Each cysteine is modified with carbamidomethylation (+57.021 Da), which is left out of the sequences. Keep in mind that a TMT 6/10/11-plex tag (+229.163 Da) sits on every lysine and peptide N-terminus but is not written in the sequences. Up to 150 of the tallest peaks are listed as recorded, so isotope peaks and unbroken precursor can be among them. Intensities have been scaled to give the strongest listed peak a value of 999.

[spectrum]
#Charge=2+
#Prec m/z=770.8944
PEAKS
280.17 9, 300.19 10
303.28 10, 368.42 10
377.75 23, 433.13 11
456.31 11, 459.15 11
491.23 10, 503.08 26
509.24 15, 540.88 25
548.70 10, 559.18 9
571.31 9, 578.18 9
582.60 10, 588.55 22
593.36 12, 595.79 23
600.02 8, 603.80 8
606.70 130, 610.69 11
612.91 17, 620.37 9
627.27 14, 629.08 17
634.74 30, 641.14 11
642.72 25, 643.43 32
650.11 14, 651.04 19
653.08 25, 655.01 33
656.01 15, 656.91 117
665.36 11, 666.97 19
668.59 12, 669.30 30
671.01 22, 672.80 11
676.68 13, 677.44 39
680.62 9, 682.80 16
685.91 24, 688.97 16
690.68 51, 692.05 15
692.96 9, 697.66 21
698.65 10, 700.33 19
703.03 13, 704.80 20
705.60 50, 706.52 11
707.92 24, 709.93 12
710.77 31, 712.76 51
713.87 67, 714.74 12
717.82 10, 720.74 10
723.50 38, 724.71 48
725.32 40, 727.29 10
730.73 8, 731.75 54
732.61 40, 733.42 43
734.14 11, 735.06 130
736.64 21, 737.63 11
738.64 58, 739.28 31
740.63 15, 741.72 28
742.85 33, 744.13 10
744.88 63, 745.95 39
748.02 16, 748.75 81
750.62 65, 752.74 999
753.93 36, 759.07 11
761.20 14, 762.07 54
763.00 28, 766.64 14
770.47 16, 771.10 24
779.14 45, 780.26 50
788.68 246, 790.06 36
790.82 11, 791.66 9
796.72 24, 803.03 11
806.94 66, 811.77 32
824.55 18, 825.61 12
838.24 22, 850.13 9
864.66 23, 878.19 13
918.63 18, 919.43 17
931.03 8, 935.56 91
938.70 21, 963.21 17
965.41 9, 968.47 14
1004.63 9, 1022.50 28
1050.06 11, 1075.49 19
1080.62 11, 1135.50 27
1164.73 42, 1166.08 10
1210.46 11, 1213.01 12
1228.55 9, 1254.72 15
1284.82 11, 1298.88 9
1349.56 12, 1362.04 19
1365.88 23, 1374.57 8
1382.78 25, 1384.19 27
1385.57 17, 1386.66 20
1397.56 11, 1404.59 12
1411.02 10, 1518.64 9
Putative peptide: no reliable match
Measured neutral mass: 1539.774 Da

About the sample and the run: The sample was prepared from Saccharomyces cerevisiae. Sample conditions: run type: fraction series; method: TMT 2-plex, multinotch SPS-MS3, Orbitrap Fusion; fraction: super-fraction 10. Low-resolution MS/MS; allow 0.5 m/z on fragment masses.